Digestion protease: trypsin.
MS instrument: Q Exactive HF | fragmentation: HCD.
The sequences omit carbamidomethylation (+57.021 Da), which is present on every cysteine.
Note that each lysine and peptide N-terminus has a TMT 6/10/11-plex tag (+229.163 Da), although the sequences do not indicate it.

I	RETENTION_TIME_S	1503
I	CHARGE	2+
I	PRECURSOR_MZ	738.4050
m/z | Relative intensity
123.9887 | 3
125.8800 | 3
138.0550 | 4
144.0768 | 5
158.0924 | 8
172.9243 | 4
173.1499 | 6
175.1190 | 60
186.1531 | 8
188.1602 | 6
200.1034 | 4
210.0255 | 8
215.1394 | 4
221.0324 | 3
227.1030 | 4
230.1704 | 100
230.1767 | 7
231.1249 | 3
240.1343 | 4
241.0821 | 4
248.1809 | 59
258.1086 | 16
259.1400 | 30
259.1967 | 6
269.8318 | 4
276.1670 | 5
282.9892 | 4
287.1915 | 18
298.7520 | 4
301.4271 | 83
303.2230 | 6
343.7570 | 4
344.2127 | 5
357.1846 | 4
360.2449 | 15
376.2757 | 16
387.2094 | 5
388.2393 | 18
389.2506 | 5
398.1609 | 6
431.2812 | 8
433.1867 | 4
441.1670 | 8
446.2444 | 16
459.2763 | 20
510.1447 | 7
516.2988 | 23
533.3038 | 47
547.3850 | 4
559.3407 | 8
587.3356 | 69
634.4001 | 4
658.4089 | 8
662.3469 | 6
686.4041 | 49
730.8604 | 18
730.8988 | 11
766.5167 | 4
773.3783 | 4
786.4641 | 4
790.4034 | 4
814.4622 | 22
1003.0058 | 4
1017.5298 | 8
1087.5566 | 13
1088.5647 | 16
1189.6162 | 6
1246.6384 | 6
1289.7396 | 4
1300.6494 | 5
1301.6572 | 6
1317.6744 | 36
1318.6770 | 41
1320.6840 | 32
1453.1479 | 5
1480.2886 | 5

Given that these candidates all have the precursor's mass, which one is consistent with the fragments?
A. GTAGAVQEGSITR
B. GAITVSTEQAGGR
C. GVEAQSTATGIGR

A
Ion types: b and y; matched: 17 for A, 3 for B and 3 for C.

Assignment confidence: confident, 99%
Labelled peaks: [(158.09, "y1-NH3+"), (175.12, "y1+"), (200.10, "int(AGA)"), (215.14, "int(IT)"), (230.17, "cleaved tag"), (258.11, "int(QE)"), (259.14, "y2-NH3+"), (259.20, "a1+"), (276.17, "y2+"), (287.19, "b1+"), (360.24, "a2+"), (388.24, "b2+"), (389.25, "y3+"), (431.28, "a3+"), (459.28, "b3+"), (516.30, "b4+"), (533.30, "y5+"), (559.34, "a5+"), (587.34, "b5+"), (658.41, "a6+"), (662.35, "y6+"), (686.40, "b6+"), (773.38, "y7-NH3+"), (786.46, "a7+"), (790.40, "y7+"), (814.46, "b7+"), (1017.53, "y10+"), (1087.56, "b10+"), (1088.56, "y11+"), (1189.62, "y12+")]